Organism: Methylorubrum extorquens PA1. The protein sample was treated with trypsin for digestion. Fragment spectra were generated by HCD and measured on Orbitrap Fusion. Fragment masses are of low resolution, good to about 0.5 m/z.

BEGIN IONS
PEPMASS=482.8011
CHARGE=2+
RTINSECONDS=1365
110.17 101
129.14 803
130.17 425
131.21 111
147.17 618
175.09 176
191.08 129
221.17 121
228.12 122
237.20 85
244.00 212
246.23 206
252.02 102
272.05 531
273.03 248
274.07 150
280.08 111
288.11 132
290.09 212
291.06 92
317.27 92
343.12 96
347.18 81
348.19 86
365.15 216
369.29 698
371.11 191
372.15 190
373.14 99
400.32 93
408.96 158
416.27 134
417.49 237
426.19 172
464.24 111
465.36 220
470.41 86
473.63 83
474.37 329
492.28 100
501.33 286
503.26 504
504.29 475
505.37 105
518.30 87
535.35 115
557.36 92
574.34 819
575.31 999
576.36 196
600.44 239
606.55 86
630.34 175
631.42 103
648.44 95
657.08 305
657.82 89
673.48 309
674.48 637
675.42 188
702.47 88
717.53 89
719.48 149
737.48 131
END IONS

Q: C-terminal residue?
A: Lysine (K)

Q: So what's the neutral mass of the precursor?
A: Result 963.588 Da; calc: (m/z − 1.00728) × 2.

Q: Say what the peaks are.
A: 147.17 y1+; 246.23 y2+; 317.27 y3+; 501.33 y5+; 600.44 y6+; 737.48 y7+; 369.29 y7++; 228.12 b2+; 365.15 b3+; 464.24 b4+; 535.35 b5+; 648.44 b6+; 719.48 b7+; 129.14 y1-H2O+; 347.18 b3-H2O+; 348.19 b3-NH3+; 518.30 b5-NH3+; 110.17 immonium H

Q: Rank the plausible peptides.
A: LNHVAIAVK, 99%

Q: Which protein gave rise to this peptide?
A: methylmalonyl-CoA epimerase (epm, Q84FV9), residues 5 to 13.

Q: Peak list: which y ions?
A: y1, y2, y3, y5, y6 and y7.

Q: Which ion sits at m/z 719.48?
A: For m/z 719.48, the assignment is b7+: the first 7 residues (LNHVAIA), charge 1+.